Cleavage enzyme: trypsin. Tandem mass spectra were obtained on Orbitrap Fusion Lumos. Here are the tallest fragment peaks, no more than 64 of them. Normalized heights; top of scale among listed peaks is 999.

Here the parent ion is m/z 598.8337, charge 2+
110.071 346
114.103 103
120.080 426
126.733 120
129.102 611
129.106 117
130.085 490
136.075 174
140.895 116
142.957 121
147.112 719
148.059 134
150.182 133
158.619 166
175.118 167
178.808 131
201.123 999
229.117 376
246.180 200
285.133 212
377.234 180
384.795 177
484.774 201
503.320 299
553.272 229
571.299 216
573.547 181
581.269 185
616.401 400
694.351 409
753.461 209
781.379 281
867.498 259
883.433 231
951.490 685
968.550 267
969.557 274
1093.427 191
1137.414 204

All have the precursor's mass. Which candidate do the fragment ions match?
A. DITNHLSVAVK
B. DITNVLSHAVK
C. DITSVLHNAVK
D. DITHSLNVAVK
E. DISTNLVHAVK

A fits best.

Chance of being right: 99%
Fragment assignments: 110.071 -> imm H, 129.102 -> y1-H2O, 130.085 -> y1-NH3, 147.112 -> y1, 201.123 -> a2, 229.117 -> b2, 246.180 -> y2, 377.234 -> y7²⁺, 484.774 -> y9²⁺, 503.320 -> y5, 553.272 -> a5, 581.269 -> b5, 616.401 -> y6, 694.351 -> b6, 753.461 -> y7, 781.379 -> b7, 867.498 -> y8, 951.490 -> b9, 968.550 -> y9, 969.557 -> y9 13C